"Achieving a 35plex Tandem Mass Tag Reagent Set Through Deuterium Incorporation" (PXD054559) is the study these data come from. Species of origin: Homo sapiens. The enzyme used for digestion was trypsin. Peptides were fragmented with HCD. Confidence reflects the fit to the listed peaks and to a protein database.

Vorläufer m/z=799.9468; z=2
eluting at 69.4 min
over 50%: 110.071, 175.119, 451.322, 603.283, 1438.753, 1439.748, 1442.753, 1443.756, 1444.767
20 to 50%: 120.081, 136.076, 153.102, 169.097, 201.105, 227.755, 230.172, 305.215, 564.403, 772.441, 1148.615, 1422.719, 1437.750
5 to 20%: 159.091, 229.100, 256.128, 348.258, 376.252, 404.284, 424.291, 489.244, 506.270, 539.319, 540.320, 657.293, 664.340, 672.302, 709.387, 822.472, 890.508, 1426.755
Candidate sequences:
1) (+304.21)-FQELLASPAYR, confident, 99%
Modifications: a TMTpro tag on the N-terminus
Formula: C68[13C]7H116N16[15N]2O20
Calculated mass: 1597.8789 Da
Mass error: +0.1 ppm
Intensity explained: 20%
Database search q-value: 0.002
Stretches of unproven order: F1-E3, A6-S7, P8-Y10
Assigned peaks: 175.119 (y1 +R), 506.270 (y4 +PAY), 664.340 (y6 +AS), 890.508 (y8 +LL), 709.387 (b3 +(+304.21)-FQE), 822.472 (b4 +L), 489.244 (y4-NH3), 424.291 (a1), 120.081 (Imm-F), 136.076 (Imm-Y), 305.215 (cleaved tag)